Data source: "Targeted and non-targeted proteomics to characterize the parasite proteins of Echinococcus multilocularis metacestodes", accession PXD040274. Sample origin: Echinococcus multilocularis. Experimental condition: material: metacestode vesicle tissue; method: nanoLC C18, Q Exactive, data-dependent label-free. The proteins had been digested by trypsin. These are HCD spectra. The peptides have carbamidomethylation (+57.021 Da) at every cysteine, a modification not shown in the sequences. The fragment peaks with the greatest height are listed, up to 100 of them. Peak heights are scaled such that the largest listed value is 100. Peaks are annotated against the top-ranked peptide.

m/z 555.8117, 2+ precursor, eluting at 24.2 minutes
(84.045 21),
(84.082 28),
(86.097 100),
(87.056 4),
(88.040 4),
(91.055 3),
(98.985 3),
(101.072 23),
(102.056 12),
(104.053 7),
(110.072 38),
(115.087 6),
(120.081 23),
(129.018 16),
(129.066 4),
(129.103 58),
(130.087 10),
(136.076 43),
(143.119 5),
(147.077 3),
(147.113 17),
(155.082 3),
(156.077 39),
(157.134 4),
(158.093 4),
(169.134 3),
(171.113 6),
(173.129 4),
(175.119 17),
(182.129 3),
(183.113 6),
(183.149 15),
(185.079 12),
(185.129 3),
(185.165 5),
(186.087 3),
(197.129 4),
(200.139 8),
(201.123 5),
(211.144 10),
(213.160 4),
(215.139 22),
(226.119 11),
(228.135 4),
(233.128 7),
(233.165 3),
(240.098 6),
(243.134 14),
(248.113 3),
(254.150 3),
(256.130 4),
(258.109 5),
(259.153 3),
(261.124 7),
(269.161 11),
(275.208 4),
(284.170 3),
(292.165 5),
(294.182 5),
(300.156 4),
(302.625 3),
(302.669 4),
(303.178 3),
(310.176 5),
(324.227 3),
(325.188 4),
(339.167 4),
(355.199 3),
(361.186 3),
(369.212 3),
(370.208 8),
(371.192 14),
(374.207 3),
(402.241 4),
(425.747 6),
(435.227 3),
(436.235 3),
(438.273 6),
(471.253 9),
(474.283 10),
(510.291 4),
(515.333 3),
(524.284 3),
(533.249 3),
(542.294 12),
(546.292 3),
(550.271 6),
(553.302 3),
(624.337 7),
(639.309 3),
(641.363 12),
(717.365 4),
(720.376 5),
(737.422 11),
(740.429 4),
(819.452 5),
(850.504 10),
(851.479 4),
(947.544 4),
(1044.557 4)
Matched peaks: imm. K-NH3 84.082; imm. L/I 86.097; imm. D 88.040; y_1-H2O 129.103; y_1-NH3 130.087; imm. Y 136.076; y_1 147.113; a_2 233.128; b_2 261.124; y_2 275.208; int. LAD 300.156; int. PLL 324.227; y_6²⁺ 369.212; b_3 374.207; y_3 438.273; y_8²⁺ 474.283; int. PLLAD 510.291; y_4 553.302; y_5 624.337; y_6 737.422; y_7 850.504; y_8 947.544
Best match: YPLLADYKK
Probability correct: 99%
Could also be: none in contention
Chemical formula: C54H83N11O14 | Backbone bonds with an ion: 8 of 8 | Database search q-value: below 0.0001 | Protein: Thioredoxin peroxidase (EmuJ_000913300, A0A068YDY0) | Location: 128-136 | Taxon: Echinococcus multilocularis | Precursor neutral mass: 1109.609 Da | Stretches of unproven order: none